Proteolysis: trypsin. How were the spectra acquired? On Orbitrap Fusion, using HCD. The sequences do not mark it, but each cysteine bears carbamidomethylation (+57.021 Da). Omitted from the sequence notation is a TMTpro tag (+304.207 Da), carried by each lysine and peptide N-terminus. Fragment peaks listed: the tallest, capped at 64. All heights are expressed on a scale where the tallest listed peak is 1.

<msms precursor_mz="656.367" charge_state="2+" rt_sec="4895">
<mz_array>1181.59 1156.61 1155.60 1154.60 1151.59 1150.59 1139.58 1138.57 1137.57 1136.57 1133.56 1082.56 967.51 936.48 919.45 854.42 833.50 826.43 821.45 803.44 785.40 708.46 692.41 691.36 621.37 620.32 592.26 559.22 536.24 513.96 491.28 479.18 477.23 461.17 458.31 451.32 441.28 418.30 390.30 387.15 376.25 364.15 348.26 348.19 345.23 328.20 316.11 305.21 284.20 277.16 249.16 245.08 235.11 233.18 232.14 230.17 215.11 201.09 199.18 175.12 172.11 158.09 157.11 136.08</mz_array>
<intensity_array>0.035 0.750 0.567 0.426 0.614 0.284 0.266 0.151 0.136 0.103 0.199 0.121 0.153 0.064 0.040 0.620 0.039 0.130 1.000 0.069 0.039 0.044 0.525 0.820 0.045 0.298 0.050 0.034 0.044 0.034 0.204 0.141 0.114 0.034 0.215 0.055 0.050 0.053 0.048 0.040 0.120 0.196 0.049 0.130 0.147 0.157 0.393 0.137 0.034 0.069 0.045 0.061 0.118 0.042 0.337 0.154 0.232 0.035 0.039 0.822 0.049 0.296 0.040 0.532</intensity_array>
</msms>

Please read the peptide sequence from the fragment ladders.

In neutral form, the 2+ precursor at m/z 656.367 has a mass of 1310.719 Da.

The y series goes from the C-terminus, and its starting value is water plus a proton (19.018):
y1 175.12: +156.10 = R
y2 232.14: +57.02 = G
y3 345.23: +113.09 = L/I
y4 458.31: +113.08 = L/I
y5 621.37: +163.06 = Y
y6 692.41: +71.04 = A
y7 821.45: +129.04 = E
y8 936.48: +115.03 = D
From the final y ion to the whole peptide (MH+): 375.25 = A with the terminal +304.21

Start at 1.007 (a proton) and follow the b series from the N-terminus:
b1 376.25: +375.24 = A with the terminal +304.21
b2 491.28: +115.03 = D
b3 620.32: +129.04 = E
b4 691.36: +71.04 = A
b5 854.42: +163.06 = Y
b6 967.51: +113.09 = L/I
The gap from the last b ion to the whole peptide (MH+, less water) is 326.21, which corresponds to a gap of unknown composition

The peptide matched here is ADEAYLIGR; its mass is calculated as 1310.716 Da. The masses do not tell L from I, so that choice is not read from the ladders.

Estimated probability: 99%
Peak assignments: y1 at 175.12 | y2 at 232.14 | y3 at 345.23 | y4 at 458.31 | y5 at 621.37 | y6 at 692.41 | y7 at 821.45 | y8 at 936.48 | b1 at 376.25 | b2 at 491.28 | b3 at 620.32 | b4 at 691.36 | b5 at 854.42 | b6 at 967.51 | y1-H2O at 157.11 | y1-NH3 at 158.09 | y2-NH3 at 215.11 | y3-NH3 at 328.20 | y4-NH3 at 441.28 | y7-H2O at 803.44 | y8-NH3 at 919.45 | a1 at 348.26 | a5 at 826.43 | EA internal at 201.09 | AY internal at 235.11 | DE internal at 245.08 | YL-CO internal at 249.16 | YL internal at 277.16 | LIG internal at 284.20 | DEA internal at 316.11 | AYL internal at 348.19 | EAY internal at 364.15 | EAYL internal at 477.23 | DEAY internal at 479.18 | immonium Y at 136.08 | cleaved tag at 305.21